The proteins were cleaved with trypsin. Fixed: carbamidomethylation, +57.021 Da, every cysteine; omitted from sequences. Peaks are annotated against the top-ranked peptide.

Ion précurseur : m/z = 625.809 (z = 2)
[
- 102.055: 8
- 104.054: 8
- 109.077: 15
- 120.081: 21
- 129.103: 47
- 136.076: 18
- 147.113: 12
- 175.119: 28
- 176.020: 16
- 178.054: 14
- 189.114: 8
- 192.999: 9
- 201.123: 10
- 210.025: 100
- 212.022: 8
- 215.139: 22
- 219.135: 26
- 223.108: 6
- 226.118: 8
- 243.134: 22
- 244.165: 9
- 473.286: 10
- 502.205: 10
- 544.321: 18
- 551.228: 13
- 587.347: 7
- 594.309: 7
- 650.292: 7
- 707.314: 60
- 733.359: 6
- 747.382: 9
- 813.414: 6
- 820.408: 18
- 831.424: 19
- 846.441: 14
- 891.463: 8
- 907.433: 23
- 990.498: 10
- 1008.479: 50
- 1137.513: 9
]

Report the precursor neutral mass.
In daltons, 1249.603, from (m/z − 1.00728) × 2.

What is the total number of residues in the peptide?
11 amino acid residues.

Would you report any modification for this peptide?
Modifications to report: none.

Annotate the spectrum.
- y1, 175.119
- y4, 551.228
- y5, 650.292
- y6, 707.314
- y7, 820.408
- y8, 907.433
- y9, 1008.479
- y10, 1137.513
- b2, 243.134
- a2, 215.139
- E immonium, 102.055

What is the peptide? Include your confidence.
1. IETSLGVTCDR (prob. 99%)

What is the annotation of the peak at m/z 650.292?
m/z 650.292 = y5; the last 5 residues (VTCDR), charge 1+.

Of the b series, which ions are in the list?
b2.

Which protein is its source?
Glycolipid transfer protein (GLTP), putative (ACA1_188340, L8GUX0), residues 184 to 194.

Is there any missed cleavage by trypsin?
Zero missed sites.